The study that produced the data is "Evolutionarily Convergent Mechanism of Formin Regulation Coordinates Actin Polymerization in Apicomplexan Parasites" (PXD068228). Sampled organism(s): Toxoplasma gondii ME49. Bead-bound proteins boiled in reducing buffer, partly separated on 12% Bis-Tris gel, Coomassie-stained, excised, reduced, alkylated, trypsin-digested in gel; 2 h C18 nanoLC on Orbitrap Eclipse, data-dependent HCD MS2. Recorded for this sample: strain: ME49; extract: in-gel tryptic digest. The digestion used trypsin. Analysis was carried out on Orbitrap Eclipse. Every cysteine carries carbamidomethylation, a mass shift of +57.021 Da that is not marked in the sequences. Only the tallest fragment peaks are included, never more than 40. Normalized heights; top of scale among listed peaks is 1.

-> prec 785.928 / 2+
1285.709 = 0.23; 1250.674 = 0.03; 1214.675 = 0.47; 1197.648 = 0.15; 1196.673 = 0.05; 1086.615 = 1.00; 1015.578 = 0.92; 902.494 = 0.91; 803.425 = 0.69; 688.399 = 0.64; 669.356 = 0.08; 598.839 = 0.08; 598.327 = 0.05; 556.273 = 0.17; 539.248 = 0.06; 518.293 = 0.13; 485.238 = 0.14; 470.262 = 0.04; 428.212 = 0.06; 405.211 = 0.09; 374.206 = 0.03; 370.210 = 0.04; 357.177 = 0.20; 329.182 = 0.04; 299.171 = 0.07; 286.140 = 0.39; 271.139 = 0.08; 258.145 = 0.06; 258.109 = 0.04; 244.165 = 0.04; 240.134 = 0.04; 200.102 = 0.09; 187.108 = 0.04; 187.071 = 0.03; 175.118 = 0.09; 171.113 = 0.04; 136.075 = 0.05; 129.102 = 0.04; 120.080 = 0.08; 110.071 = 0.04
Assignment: ADVAQALVDGLLTER
Certainty: very strong
Modifications: none
Theoretical neutral mass: 1569.8362 Da
Explained intensity: 92%
Backbone bonds with an ion: 11 of 14
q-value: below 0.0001
Order not shown by the fragments: A1-D2, G10-L11, T13-E14
Matched peaks: y10+ = 1086.615, y9+ = 1015.578, y8+ = 902.494, y7+ = 803.425, y6+ = 688.399, y11+ = 1214.675, b3+ = 286.140, y12+ = 1285.709, b4+ = 357.177, b6+ = 556.273, y11-NH3+ = 1197.648, b5+ = 485.238, y4+ = 518.293, y1+ = 175.118, y3+ = 405.211, internal AQ = 200.102, internal AQA = 271.139, y11-H2O++ = 598.839, b7+ = 669.356, internal VAQ = 299.171, a3+ = 258.145, b6-NH3+ = 539.248, y11-H2O+ = 1196.673, internal VA = 171.113, internal VAQA = 370.210, a4+ = 329.182, b2+ = 187.071